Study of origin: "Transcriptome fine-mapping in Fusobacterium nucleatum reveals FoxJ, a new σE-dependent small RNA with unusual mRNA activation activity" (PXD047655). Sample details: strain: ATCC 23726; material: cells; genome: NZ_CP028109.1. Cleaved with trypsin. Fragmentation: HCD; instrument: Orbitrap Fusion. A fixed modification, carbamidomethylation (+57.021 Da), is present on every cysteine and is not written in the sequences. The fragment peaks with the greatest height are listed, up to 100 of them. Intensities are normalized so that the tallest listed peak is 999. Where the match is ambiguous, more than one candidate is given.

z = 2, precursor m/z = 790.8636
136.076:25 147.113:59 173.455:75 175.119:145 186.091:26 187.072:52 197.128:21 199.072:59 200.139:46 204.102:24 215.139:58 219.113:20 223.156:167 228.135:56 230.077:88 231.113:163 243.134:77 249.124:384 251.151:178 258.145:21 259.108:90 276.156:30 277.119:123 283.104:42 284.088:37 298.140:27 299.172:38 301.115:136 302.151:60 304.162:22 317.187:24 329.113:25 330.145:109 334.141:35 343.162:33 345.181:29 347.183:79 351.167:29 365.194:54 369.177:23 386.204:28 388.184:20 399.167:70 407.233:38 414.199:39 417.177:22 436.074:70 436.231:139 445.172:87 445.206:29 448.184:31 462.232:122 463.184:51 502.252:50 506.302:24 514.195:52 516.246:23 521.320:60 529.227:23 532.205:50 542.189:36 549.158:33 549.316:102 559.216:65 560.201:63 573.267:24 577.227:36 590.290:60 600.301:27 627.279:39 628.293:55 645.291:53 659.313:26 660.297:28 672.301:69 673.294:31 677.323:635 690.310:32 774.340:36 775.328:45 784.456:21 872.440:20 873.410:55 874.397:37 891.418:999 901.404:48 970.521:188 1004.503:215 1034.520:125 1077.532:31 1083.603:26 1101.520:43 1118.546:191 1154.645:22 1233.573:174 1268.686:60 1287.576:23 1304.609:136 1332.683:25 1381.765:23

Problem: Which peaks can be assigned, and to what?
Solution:
175.12 y1 +R
304.16 y2 +E
462.23 y4 +GT
590.29 y5 +Q
677.32 y6 +S
891.42 y8 +VD
1004.50 y9 +I
1118.55 y10 +N
1233.57 y11 +D
1304.61 y12 +A
277.12 b2 +EF
463.18 b4 +AD
577.23 b5 +N
690.31 b6 +I
388.18 y3-NH3
445.21 y4-NH3
573.27 y5-NH3
659.31 y6-H2O
660.30 y6-NH3
774.34 y7-H2O
775.33 y7-NH3
873.41 y8-H2O
874.40 y8-NH3
1101.52 y10-NH3
1287.58 y12-NH3
259.11 b2-H2O
330.15 b3-H2O
445.17 b4-H2O
559.22 b5-H2O
560.20 b5-NH3
672.30 b6-H2O
249.12 a2
187.07 AD internal
200.14 NI-CO internal
219.11 FA internal
228.14 NI internal
230.08 DN internal
301.12 ADN internal
334.14 FAD internal
343.16 DNI internal
414.20 ADNI internal
448.18 FADN internal

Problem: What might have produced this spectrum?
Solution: EFADNIVDSQGTER (confidence 99%)

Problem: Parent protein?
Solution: Autotransporter beta-domain protein (HMPREF0397_1159, D5RD74), residues 310 to 323.